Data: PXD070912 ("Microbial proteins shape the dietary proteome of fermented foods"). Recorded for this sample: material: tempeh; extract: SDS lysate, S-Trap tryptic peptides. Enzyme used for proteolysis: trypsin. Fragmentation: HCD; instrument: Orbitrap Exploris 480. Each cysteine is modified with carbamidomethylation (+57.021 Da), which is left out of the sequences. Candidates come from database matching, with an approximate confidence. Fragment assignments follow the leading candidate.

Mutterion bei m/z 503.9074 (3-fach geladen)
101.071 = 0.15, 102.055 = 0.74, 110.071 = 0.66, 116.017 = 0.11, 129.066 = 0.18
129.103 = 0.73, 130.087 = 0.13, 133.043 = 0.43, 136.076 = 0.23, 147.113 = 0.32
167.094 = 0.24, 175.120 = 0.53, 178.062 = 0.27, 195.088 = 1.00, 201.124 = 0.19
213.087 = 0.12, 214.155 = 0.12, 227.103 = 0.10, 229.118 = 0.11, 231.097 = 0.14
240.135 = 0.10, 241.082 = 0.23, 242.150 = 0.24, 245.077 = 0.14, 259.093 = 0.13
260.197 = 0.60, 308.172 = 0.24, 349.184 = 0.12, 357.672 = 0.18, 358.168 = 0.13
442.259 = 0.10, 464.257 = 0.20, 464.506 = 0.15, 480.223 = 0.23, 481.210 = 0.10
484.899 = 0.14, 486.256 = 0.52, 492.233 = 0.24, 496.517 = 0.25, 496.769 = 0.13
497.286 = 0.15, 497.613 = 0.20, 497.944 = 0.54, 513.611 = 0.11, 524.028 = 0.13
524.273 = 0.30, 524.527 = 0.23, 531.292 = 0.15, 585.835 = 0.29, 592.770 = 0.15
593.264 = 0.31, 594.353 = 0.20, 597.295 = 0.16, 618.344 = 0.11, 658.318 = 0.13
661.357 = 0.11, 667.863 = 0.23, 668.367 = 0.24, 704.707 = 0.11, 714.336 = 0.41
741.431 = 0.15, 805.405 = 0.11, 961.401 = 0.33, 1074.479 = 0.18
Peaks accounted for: 175.120 [y1 +R], 349.184 [y3 +SS], 480.223 [y4 +M], 714.336 [y6 +PH], 357.672 [y6++], 961.401 [y8 +SC], 481.210 [y8++], 1074.479 [y9 +I], 658.318 [y11++ +LQ], 484.899 [y12+++ +H], 195.088 [b2 +GH], 308.172 [b3 +L], 592.770 [y10-H2O++], 593.264 [y10-NH3++], 618.344 [b6-H2O], 167.094 [a2], 101.071 [immonium Q], 110.071 [immonium H], 133.043 [immonium C(cam)]
Possible sequences:
* GHLQISCPHMSSR (confidence 99%)
Modifications: only the fixed ones; Molecular formula: C61H100N22O19S2; Monoisotopic mass: 1508.6977 Da; Explained intensity: 36%; Backbone bonds with an ion: 9 of 12; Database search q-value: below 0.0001; Precursor neutral mass: 1508.700 Da